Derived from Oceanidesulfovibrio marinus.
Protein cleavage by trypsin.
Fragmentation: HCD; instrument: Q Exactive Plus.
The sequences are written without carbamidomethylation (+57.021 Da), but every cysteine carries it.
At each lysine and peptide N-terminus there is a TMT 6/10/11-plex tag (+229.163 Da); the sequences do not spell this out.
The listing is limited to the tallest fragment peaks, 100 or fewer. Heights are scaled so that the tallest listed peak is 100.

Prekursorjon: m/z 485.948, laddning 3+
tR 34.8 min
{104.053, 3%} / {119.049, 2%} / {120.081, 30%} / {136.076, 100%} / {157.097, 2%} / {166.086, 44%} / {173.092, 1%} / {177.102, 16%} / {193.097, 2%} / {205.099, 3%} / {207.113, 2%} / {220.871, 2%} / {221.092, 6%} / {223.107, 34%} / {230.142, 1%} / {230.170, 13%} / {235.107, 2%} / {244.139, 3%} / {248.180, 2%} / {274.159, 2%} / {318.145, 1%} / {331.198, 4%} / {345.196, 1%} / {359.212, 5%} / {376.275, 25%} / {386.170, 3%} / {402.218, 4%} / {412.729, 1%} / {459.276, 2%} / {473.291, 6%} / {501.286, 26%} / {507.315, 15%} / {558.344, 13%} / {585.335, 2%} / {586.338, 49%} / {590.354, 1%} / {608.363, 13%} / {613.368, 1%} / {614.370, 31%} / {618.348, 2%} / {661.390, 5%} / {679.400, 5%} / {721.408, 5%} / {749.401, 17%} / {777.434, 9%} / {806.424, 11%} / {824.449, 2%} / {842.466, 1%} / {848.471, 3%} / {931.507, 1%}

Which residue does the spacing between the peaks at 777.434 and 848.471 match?
The gap is 71.037, which matches alanine (A), residue mass 71.037.

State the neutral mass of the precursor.
Neutral mass = 3 × (m/z − 1.00728) = 1454.822 Da.

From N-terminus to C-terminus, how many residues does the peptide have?
9 residues long.

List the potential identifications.
DGVIYATMK [0.99]

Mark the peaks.
136.076,Imm-Y
614.370,b4
501.286,b3
376.275,y1
507.315,y2
608.363,y3
230.170,intact tag
777.434,b5
473.291,a3
661.390,y4-H2O
679.400,y4
331.198,y4-H2O++
402.218,b2
848.471,b6
104.053,Imm-M
207.113,int. YA-CO
157.097,int. GV
235.107,int. YA
824.449,y5-H2O
173.092,int. AT
842.466,y5
412.729,y5-H2O++
931.507,b7-H2O
345.196,b1
590.354,y3-H2O

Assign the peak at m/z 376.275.
The identity of the m/z 376.275 peak is y1: the last residue (K), charge 1+.